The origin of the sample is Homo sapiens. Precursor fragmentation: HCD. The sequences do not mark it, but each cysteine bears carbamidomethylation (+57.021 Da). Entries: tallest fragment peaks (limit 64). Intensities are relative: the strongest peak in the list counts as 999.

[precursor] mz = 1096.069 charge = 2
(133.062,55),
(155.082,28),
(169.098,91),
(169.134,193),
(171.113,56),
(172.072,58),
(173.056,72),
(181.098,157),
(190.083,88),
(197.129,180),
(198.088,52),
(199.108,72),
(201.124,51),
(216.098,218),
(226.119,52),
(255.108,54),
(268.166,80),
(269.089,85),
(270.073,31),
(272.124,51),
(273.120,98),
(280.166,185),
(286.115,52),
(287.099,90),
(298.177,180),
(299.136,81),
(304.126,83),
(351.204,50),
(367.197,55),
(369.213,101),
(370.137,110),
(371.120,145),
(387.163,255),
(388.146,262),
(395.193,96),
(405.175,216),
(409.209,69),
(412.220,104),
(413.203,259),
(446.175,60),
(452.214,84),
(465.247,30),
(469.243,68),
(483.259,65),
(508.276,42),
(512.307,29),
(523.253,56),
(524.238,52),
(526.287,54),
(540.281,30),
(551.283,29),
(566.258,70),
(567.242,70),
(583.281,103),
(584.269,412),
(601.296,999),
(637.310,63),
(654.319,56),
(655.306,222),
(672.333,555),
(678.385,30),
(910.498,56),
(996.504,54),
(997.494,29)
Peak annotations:
  133.062 y1 +N
  190.083 y2 +G
  304.126 y3 +N
  405.175 y4 +T
  601.296 y6 +PV
  672.333 y7 +A
  996.504 y11
  272.124 b3 +AAE
  910.498 b9
  172.072 y2-H2O
  173.056 y2-NH3
  286.115 y3-H2O
  287.099 y3-NH3
  387.163 y4-H2O
  388.146 y4-NH3
  583.281 y6-H2O
  584.269 y6-NH3
  654.319 y7-H2O
  655.306 y7-NH3
  452.214 b5-H2O
  551.283 b6-H2O
  155.082 internal GP
  169.098 internal PA
  169.134 internal PV-CO
  171.113 internal LG
  181.098 internal PT-H2O
  197.129 internal PV
  198.088 internal TN-H2O
  199.108 internal PT
  201.124 internal TV
  216.098 internal TN
  226.119 internal GPA
  255.108 internal TNG-H2O
  268.166 internal PAV
  273.120 internal TNG
  280.166 internal PTV-H2O
  298.177 internal PTV
  369.213 internal APVT
  412.220 internal PVTN
  413.203 internal PTVD
  469.243 internal PVTNG
  526.287 internal PTVDL
Likeliest peptide: AAEPTVDLLGLDGPAVAPVTNGN
Est. probability: 90%
Could also be: none
Modifications: none
Elemental formula: C95H155N25O34
Intensity explained: 82%
Cleavages seen: 9 of 22
Organism: Homo sapiens
Residues the ladder does not order: A1-E3, P4-L9, G10-D12, G13-V16, P18-V19